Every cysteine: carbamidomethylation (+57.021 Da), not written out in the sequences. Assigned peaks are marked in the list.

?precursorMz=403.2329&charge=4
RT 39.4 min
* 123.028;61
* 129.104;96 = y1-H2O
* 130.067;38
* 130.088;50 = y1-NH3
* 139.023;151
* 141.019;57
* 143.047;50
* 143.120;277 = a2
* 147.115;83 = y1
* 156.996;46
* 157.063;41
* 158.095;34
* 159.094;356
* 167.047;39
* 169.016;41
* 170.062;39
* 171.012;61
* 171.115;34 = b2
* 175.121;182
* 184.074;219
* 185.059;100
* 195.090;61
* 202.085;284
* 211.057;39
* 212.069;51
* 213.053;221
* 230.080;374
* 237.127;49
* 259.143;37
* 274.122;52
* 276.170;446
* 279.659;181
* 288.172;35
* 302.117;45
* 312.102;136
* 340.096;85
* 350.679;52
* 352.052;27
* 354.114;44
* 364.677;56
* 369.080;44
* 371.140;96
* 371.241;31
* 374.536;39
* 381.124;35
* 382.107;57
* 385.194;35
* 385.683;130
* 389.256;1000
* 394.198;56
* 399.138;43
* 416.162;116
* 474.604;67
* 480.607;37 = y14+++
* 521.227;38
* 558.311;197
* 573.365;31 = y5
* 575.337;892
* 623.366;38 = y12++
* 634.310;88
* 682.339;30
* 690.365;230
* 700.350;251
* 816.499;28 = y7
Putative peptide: GLGHTGGTIDKLEAIK
Estimated confidence: 90%
Close rivals: none
Elemental formula: C70H120N20O23
Calculated monoisotopic mass: 1608.8835 Da
Explained intensity: 8%
Cleavages seen: 5 of 15
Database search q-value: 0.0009
Residues whose order the peaks leave open: G1-L2, G3-H4, T5-I9, D10-K11, L12-I15

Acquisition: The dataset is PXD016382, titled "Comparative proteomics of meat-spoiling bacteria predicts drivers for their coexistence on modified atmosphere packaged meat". The sample: material: bacterial cells; medium: meat simulation medium; time: exponential growth phase. The digesting enzyme was trypsin. Peptides were fragmented with HCD and the spectra were recorded on Q Exactive HF-X.